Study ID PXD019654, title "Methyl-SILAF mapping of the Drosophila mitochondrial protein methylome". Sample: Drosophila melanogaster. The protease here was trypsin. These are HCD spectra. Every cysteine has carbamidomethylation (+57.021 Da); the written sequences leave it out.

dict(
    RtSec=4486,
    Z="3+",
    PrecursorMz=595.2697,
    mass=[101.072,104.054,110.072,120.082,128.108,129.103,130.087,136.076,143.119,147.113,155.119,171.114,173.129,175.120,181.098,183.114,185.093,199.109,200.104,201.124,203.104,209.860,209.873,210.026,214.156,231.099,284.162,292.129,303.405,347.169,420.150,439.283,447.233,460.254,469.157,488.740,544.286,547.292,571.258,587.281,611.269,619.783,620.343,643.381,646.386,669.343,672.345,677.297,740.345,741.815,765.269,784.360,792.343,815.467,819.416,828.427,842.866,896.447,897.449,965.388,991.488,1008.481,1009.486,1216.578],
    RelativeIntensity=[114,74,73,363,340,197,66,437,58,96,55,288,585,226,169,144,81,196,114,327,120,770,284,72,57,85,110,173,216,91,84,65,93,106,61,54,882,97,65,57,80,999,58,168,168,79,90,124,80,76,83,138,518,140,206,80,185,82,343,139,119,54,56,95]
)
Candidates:
1. VTTEDPANDFQPNTGR + a sodium ion in place of a proton (+21.982 Da) (site open), high
Protein match: Pyruvate carboxylase (Pcb, Q0E9E2); Location: 380-395; Taxon: Drosophila melanogaster
Peak annotations:
m/z 101.072: Imm-Q
m/z 120.082: Imm-F
m/z 173.129: a2+
m/z 175.120: y1+
m/z 183.114: b2-H2O+
m/z 185.093: internal TT-H2O
m/z 201.124: b2+
m/z 203.104: internal TT
m/z 231.099: internal TE
m/z 284.162: b3-H2O+
m/z 420.150: internal PAND(+21.98)
m/z 447.233: y4+
m/z 544.286: y5+
m/z 571.258: y10++
m/z 611.269: y11-NH3++
m/z 619.783: y11++
m/z 672.345: y6+
m/z 677.297: y12++
m/z 741.815: y13++
m/z 792.343: y14++
m/z 819.416: y7+
m/z 842.866: y15++
m/z 965.388: b9+